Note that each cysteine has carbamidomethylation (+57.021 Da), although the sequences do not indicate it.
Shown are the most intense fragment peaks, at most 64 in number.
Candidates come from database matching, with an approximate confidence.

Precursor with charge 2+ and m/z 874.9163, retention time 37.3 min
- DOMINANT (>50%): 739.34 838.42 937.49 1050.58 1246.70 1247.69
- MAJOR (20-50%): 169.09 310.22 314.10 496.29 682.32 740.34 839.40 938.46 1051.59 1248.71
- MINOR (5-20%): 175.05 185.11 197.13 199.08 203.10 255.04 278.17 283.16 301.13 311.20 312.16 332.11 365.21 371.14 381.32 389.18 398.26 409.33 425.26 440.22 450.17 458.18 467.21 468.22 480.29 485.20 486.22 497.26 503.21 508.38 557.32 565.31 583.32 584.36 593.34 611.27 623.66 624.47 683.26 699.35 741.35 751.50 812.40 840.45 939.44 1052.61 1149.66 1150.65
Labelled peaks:
ion	m/z
y2+ +MK	278.17
y3+ +S	365.21
y4+ +M	496.29
y5+ +D	611.27
y7+ +GA	739.34
y8+ +V	838.42
y9+ +V	937.49
y10+ +L	1050.58
y11+ +V	1149.66
y12+ +P	1246.70
b2+ +DS	203.10
b3+ +E	332.11
b4+ +G	389.18
b5+ +N	503.21
b7+ +PV	699.35
b8+ +L	812.40
y5-H2O+	593.34
b2-H2O+	185.11
b3-H2O+	314.10
b4-H2O+	371.14
b5-H2O+	485.20
b5-NH3+	486.22
b6-NH3+	583.32
a2+	175.05
y6+ or b7-NH3+	682.32
y4+ isotope	497.26
y7+ isotope	740.34
y8+ isotope	839.40
y9+ isotope	938.46
y10+ isotope	1051.59
y11+ isotope	1150.65
y12+ isotope	1247.69
Likeliest peptide: DSEGNPVLVVGADMSMK [confident]
Formula: C72H121N19O27S2
Matched intensity: 71%
Precursor neutral mass: 1747.818 Da

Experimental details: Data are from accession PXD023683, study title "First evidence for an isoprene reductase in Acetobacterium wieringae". Sample details: organism: enrichment culture (Acetobacterium wieringae and Comamonas sp.); material: cells; medium: H2/bicarbonate minimal medium; treatment: isoprene; time: 10 days. The protease here was trypsin. Acquired on Orbitrap Fusion Lumos with HCD. Low-resolution MS/MS; allow 0.5 m/z on fragment masses.